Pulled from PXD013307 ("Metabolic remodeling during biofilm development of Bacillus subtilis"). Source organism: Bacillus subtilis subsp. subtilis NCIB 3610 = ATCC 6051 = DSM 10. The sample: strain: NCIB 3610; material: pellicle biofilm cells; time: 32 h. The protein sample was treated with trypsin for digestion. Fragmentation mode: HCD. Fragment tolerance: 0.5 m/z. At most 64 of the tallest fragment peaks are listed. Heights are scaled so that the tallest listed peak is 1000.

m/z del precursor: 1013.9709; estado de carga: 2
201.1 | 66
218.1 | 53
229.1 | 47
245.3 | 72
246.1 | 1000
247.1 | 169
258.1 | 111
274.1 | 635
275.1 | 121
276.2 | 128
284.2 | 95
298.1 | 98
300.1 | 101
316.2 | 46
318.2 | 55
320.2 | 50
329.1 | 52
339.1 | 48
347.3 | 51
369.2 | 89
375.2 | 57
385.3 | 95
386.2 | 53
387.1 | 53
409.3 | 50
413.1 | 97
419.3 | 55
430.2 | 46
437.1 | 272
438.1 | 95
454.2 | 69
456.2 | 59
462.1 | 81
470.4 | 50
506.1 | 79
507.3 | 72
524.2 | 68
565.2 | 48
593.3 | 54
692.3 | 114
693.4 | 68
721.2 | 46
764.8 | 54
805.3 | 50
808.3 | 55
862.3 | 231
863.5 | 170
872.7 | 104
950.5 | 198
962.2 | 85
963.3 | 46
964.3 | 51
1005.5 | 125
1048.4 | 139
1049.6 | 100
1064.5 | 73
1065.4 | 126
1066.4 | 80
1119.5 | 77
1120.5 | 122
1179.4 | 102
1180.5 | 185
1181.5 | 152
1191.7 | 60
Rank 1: C[+57.0215]IYSSPEAASVGLTEDEAK (0.99)
PTMs: carbamidomethylation on C1; Chemical formula: C85H135N21O34S; Mass error: +3.5 ppm; Bonds covered: 10 of 18; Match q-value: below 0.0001; Species: Bacillus subtilis; Order taken from the database: C1-I2, S5-A8, A9-S10, T14-E15, D16-E17, A18-K19
Identified fragments: 201.1: y(2)-NH3+ | 218.1: y(2)+ | 246.1: a(2)+ | 274.1: b(2)+ | 329.1: y(3)-H2O+ | 409.3: a(3)+ | 419.3: b(3)-H2O+ | 437.1: b(3)+ | 438.1: b(3)+ isotope | 462.1: y(4)+ | 506.1: b(4)-H2O+ | 524.2: b(4)+ | 593.3: b(5)-H2O+ | 692.3: y(6)+ | 805.3: y(7)+ | 862.3: y(8)+ | 1048.4: y(10)+ or b(10)-H2O+ | 1066.4: b(10)+ | 1119.5: y(11)+